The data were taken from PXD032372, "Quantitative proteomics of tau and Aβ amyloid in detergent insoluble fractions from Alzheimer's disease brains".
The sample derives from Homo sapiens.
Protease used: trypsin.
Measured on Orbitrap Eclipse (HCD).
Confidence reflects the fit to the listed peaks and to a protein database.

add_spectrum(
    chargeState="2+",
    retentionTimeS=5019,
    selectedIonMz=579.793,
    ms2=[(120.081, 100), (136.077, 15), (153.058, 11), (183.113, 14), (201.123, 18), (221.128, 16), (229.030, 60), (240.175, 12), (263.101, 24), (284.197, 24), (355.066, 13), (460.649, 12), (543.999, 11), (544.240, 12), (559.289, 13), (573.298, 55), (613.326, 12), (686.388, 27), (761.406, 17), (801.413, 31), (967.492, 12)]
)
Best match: [Gln->pyro-Glu]-QVFDLSQGGPK, probability 90%
Calculated mass: 1157.5717 Da
Species: Homo sapiens
Observed mass: 1157.571 Da
Residues the ladder does not order: Q1-F3, S6-K11
Labelled peaks: 120.081 imm F | 183.113 a2 | 201.123 int(LS) | 263.101 int(FD) | 573.298 y6 | 686.388 y7 | 801.413 y8